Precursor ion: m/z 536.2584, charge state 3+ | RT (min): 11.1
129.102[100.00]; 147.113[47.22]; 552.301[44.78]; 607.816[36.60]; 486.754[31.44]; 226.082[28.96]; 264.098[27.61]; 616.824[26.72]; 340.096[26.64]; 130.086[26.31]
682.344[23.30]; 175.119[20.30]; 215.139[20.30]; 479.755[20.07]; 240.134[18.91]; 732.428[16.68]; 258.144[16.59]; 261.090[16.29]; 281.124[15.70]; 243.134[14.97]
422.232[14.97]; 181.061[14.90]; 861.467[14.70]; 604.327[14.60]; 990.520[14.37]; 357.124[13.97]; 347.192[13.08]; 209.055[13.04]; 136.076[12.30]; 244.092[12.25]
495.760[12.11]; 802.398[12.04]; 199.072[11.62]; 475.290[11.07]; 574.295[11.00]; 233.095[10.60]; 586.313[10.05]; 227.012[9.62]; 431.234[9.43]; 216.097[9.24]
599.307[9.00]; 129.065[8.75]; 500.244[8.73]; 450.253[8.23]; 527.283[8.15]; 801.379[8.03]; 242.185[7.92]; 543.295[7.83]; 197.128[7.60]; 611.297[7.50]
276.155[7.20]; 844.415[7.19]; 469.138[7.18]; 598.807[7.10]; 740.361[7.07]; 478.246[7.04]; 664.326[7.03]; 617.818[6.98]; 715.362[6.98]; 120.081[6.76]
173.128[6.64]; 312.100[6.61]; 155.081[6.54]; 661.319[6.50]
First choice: ENMELEEKEKAEK (prob. 99%)
Mods: none
Calculated monoisotopic mass: 1605.7556 Da
Cleavages seen: 11 of 12
Protein's organism: Homo sapiens
Precursor neutral mass: 1605.753 Da
Order taken from the database: E1-N2
Interpreted peaks: y1-18 129.102, y1-17 130.086, y1 147.113, internal-EL-28 215.139, a2 216.097, b2-18 226.082, internal-ME-28 233.095, internal-EL 243.134, b2 244.092, y2-18 258.144, internal-ME 261.090, y2 276.155, y3 347.192, b3-18 357.124, y7-18^2 422.232, y7^2 431.234, y4 475.290, y8-18^2 486.754, y8^2 495.760, y9-18^2 543.295, y9^2 552.301, y5-18 586.313, y5 604.327, y10-18^2 607.816, y10^2 616.824, y11^2 682.344, y6 732.428, y7 861.467, y8 990.520

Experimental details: The material is from Homo sapiens. The peptides result from digestion with trypsin. Instrument: Orbitrap Exploris 480; fragmentation: HCD.